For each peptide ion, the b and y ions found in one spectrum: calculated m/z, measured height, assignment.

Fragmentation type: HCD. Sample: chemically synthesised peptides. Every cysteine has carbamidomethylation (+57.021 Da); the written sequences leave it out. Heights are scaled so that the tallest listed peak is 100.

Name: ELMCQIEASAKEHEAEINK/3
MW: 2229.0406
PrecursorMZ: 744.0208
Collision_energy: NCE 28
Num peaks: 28
147.1128 9 y1
243.1339 44 b2
261.1557 12 y2
374.1744 6 b3
374.2398 6 y3
420.7141 4 y7++
534.2051 3 b4
574.3195 7 y5
584.8015 7 y10++
628.3175 13 y11++
662.2637 4 b5
663.8361 26 y12++
703.3621 6 y6
728.3574 71 y13++
775.3477 3 b6
784.8994 71 y14++
840.4210 37 y7
848.9286 54 y15++
864.3900 1 b15++
928.9440 100 y16++
969.4636 7 y8
985.4533 4 b17++
994.4642 87 y17++
1042.4749 1 b18++
1097.5586 1 y9
1255.6277 3 y11
1326.6648 4 y12
1455.7074 3 y13

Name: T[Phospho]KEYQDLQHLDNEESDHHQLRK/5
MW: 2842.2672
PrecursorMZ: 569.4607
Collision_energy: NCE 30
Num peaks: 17
147.1128 30 y1
303.2139 5 y2
409.7408 72 y6++
467.2543 17 y7++
510.7703 100 y8++
544.3566 19 y4
575.2916 90 y9++
586.6153 26 y14+++
629.3015 9 y15+++
639.8129 17 y10++
666.9962 19 y16+++
696.8344 11 y11++
705.3385 54 y17+++
754.3478 31 y12++
802.3792 14 y19+++
810.8899 23 y13++
879.4193 18 y14++

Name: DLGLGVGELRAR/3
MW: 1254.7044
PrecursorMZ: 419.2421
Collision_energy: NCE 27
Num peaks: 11
175.1190 1 y1
229.1183 7 b2
258.1743 2 y4++
286.1397 6 b3
351.2063 2 y6++
400.7405 2 y7++
429.2512 29 y8++
485.7932 10 y9++
505.7851 1 b10++
514.3040 100 y10++
701.4053 1 y6

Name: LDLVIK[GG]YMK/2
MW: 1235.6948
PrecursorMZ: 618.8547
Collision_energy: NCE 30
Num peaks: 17
147.1128 12 y1
229.1183 38 b2
278.1533 6 y2
342.2024 48 b3
398.7229 4 y5++
441.2166 18 y3
441.2708 12 b4
448.2571 2 y6++
504.7992 9 y7++
554.3548 2 b5
683.3545 43 y4
796.4386 100 y5
895.5070 54 y6
959.5560 2 b7
1008.5911 33 y7
1090.5966 1 b8
1123.6180 24 y8

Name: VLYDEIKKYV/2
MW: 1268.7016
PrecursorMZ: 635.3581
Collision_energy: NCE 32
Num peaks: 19
118.0863 7 y1
213.1598 100 b2
281.1496 32 y2
390.2367 4 y6++
409.2445 37 y3
447.7502 14 y7++
491.2500 4 b4
529.2819 60 y8++
537.3395 46 y4
576.8186 9 b9++
585.8239 55 y9++
620.2926 14 b5
650.4236 17 y5
779.4662 19 y6
894.4931 44 y7
989.5666 9 b8
1057.5564 79 y8
1152.6299 3 b9
1170.6405 17 y9